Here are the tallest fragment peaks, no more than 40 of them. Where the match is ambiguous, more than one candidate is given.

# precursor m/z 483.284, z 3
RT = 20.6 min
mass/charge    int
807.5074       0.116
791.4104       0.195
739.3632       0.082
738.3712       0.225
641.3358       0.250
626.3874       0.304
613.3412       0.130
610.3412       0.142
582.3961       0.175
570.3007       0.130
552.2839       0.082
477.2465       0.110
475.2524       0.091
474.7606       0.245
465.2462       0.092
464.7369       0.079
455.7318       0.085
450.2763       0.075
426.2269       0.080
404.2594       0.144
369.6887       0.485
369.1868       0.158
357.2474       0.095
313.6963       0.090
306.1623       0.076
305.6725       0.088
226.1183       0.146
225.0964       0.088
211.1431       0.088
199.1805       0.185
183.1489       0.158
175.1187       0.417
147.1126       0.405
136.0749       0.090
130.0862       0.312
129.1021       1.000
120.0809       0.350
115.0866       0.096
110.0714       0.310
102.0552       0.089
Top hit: RAPASSAPQPKPLK
Conf.: 90%
Other possibilities: -
PTMs: none | Elemental formula: C64H110N20O18 | Intensity explained: 38% | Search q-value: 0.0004 | Protein match: Leucine-rich repeat-containing protein 41 (LRRC41, Q15345) | Neutral mass: 1446.830 Da | Residues whose order the peaks leave open: R1-S6, P8-Q9, P10-K11, P12-L13
Fragment annotation:
147.1126 → y1
357.2474 → y3
582.3961 → y5
807.5074 → y7
404.2594 → y7++
570.3007 → b6
641.3358 → b7
129.1021 → y1-H2O
130.0862 → y1-NH3
552.2839 → b6-H2O
613.3412 → a7

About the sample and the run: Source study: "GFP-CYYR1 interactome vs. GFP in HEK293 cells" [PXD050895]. Organism: Homo sapiens. The study asks which proteins interact with the previously uncharacterised protein CYYR1. HEK293 cells were transfected with GFP-CYYR1 or GFP alone, and lysates were purified on GFP-Trap resin and compared by label-free quantitative proteomics, with five biological replicates per condition. Recorded for this sample: strain: HEK293; material: cell lysate; extract: GFP-Trap affinity pull-down. Proteins were cut into peptides with trypsin. The instrument in this experiment was Q Exactive HF-X; ions were fragmented by HCD.